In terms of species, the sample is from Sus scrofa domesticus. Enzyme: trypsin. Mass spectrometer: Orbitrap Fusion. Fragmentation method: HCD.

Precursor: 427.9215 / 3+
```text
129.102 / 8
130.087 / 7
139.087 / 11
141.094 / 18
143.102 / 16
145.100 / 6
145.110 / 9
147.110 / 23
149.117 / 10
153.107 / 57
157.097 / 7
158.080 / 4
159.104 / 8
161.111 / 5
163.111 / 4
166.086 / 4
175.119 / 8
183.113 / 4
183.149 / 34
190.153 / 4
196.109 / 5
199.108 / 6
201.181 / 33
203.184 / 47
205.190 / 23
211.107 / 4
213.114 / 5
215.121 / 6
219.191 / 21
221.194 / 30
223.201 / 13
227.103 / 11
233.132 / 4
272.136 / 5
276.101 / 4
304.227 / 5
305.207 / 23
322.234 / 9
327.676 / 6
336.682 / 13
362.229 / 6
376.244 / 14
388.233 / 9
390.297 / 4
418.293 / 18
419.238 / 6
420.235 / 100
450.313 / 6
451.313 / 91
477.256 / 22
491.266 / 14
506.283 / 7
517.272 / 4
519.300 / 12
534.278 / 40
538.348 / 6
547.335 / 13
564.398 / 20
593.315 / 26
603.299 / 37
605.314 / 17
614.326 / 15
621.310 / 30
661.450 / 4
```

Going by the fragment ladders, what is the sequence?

At charge 3+, a precursor m/z of 427.9215 gives a neutral mass of 1280.743 Da.

With water plus a proton (19.018) as the starting point, the y ladder from the C-terminus reads:
y1 451.313: +432.295 = K(+304.21)
y2 564.398: +113.085 = L/I
y3 661.450: +97.052 = P
The last y ion falls 620.30 short of MH+, which corresponds to an open gap

Starting from a proton (1.007), the b series reads from the N-terminus:
b1 420.235: +419.228 = D with the terminal +304.21
b2 477.256: +57.021 = G
b3 534.278: +57.022 = G
b4 621.310: +87.032 = S
Whole peptide (MH+, less water) minus the last b ion: 642.43 = an open gap

The matched sequence, [iTRAQ8plex]-DGGSPIK[iTRAQ8plex], has a theoretical mass of 1280.755 Da. The steps do not tell L from I, so the letters chosen there are not shown by the ladders.

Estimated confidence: secure
Assigned peaks:
451.313: y1
564.398: y2
661.450: y3
420.235: b1
477.256: b2
534.278: b3
621.310: b4
603.299: b4-H2O
506.283: a3
593.315: a4
305.207: cleaved tag